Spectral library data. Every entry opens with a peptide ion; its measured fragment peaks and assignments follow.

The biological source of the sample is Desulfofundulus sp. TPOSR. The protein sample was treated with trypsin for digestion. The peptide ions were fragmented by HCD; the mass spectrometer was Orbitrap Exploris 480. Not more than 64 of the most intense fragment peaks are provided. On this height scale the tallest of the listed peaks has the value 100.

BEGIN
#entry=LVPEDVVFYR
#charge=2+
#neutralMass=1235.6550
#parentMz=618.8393
101.071 = 28, 120.082 = 8 immonium F, 129.103 = 14
136.077 = 6 immonium Y, 143.119 = 7, 175.121 = 9 y_1
185.166 = 100 a_2, 186.126 = 6, 199.109 = 23
199.181 = 33, 200.106 = 6, 203.140 = 69
213.161 = 49 b_2, 227.103 = 26, 227.176 = 19
228.135 = 7, 324.231 = 11, 341.218 = 26
342.131 = 18 int. PED, 388.266 = 7, 402.261 = 9
411.270 = 11, 412.258 = 7, 437.313 = 21
441.202 = 11 int. VPED, 446.809 = 6, 460.802 = 9
485.255 = 11 y_3, 503.753 = 6 y_8-H2O 2+, 503.836 = 6
509.346 = 11, 512.761 = 100 y_8 2+, 550.400 = 6
565.407 = 12, 580.381 = 22, 584.321 = 24 y_4
597.368 = 7, 622.438 = 16, 639.452 = 6
665.461 = 7, 683.388 = 18 y_5, 691.417 = 16
693.473 = 27, 708.442 = 24, 711.330 = 8
735.519 = 6, 798.418 = 78 y_6, 804.507 = 19
806.553 = 10, 807.516 = 15, 809.417 = 19
814.484 = 7, 815.482 = 7, 821.527 = 30
824.564 = 10, 895.601 = 10, 917.593 = 6
920.599 = 66, 927.461 = 51 y_7, 1006.652 = 15
1010.503 = 7, 1023.656 = 11, 1024.506 = 71 y_8
1033.681 = 60
END
ID confidence: secure

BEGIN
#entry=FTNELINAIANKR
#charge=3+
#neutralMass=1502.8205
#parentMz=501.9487
102.055 = 3 immonium E, 120.081 = 100 immonium F, 129.103 = 6
157.134 = 3, 159.093 = 3, 175.120 = 9 y_1
176.108 = 28, 186.091 = 4, 187.109 = 3
199.109 = 3, 199.182 = 4, 215.139 = 5 int. EL-CO
216.099 = 13 int. TN, 221.129 = 30 a_2, 226.083 = 5 int. NE-H2O
226.156 = 2, 227.104 = 2, 228.136 = 3 int. IN
231.114 = 4 b_2-H2O, 243.135 = 3 int. EL, 244.094 = 20 int. NE
244.166 = 10, 249.125 = 12 b_2, 299.174 = 2 int. INA
328.116 = 2, 336.713 = 3 y_6 2+, 340.153 = 3
345.143 = 10 int. TNE, 357.178 = 17 int. NEL, 393.734 = 10 y_7 2+
413.201 = 3, 417.258 = 7 y_3, 441.202 = 2
450.276 = 12 y_8 2+, 458.227 = 6 int. TNEL, 470.263 = 2 int. NELI
483.295 = 2, 488.296 = 38 y_4, 492.210 = 6 b_4
506.820 = 10 y_9 2+, 517.310 = 3, 562.333 = 3 y_10-H2O 2+
571.340 = 9 y_10 2+, 574.311 = 2, 583.312 = 2
587.286 = 3 b_5-H2O, 601.380 = 24 y_5, 605.292 = 4 b_5
619.847 = 4 y_11-NH3 2+, 628.362 = 18 y_11 2+, 639.858 = 5
669.876 = 2 y_12-H2O 2+, 670.375 = 5 y_12-NH3 2+, 672.419 = 23 y_6
678.886 = 14 y_12 2+, 704.380 = 3, 718.377 = 2 b_6
769.433 = 9 y_7-NH3, 786.461 = 55 y_7, 797.421 = 3
882.519 = 4 y_8-NH3, 899.546 = 30 y_8, 1012.634 = 11 y_9
1141.677 = 3 y_10
END
ID confidence: secure

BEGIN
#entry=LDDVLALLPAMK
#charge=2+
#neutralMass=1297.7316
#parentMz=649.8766
102.056 = 20, 120.082 = 23, 129.103 = 56 y_1-H2O
130.139 = 13, 136.077 = 19, 147.114 = 15 y_1
158.094 = 12, 201.125 = 39 a_2, 229.120 = 21 b_2
233.831 = 13, 344.147 = 100 b_3, 415.223 = 26 a_4
443.214 = 16 b_4, 446.246 = 82 y_4, 559.326 = 29 y_5
589.295 = 38, 639.821 = 15, 672.411 = 26 y_6
688.374 = 46, 743.453 = 48 y_7, 758.407 = 19
775.696 = 16, 776.420 = 38, 801.452 = 17
856.534 = 39 y_8, 889.491 = 20, 930.519 = 19
1147.557 = 24
END
ID confidence: secure